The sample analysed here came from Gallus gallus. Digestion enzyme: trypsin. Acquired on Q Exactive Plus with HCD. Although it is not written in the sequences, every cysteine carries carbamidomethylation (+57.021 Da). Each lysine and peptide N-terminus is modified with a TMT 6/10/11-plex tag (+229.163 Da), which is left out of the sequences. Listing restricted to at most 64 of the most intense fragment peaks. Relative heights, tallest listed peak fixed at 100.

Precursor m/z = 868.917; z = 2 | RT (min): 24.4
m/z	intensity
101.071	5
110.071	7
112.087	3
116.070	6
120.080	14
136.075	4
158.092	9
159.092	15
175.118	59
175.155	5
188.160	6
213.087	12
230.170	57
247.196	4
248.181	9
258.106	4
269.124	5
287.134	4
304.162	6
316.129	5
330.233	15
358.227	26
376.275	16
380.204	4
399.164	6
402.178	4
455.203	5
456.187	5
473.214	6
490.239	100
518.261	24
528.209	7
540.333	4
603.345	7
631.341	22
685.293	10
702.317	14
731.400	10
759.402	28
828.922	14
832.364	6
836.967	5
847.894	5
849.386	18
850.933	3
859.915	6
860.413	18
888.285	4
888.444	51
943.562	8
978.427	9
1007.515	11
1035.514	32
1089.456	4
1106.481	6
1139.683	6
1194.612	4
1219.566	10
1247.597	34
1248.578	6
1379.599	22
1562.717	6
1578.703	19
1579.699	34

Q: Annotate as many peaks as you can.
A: y1 +R at 175.118; y2 +E at 304.162; y3 +W at 490.239; y5 +PD at 702.317; y6 +F at 849.386; y7 +E at 978.427; y8 +Q at 1106.481; y9 +L at 1219.566; y10 +C at 1379.599; b1 +Q at 358.227; b2 +C at 518.261; b3 +L at 631.341; b4 +Q at 759.402; b5 +E at 888.444; b6 +F at 1035.514; b8 +PD at 1247.597; b10 +WE at 1562.717; y1-NH3 at 158.092; y2-NH3 at 287.134; y3-NH3 at 473.214; y5-NH3 at 685.293; y6-NH3 at 832.364; y8-NH3 at 1089.456; a1 at 330.233; a3 at 603.345; a4 at 731.400; a6 at 1007.515; precursor-H2O++ at 859.915; precursor-NH3++ at 860.413; int. PD at 213.087; int. QE at 258.106; int. WE at 316.129; int. PDW at 399.164; int. CLQ at 402.178; int. PDWE at 528.209; immonium Q at 101.071; immonium R-NH3 at 112.087; immonium F at 120.080; immonium W at 159.092; tag ion at 230.170

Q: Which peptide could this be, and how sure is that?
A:
- QCLQEFPDWER | near certain, 99%

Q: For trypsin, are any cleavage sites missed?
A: Missed cleavages: none.

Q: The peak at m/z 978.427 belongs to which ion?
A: m/z 978.427 is labelled y7, which refers to the last 7 residues (EFPDWER), charge 1+.

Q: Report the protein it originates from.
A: poly(ADP-ribose) glycohydrolase (PARG, A0A8V0YA90), residues 677 to 687.

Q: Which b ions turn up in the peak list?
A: b1, b2, b3, b4, b5, b6, b8 and b10.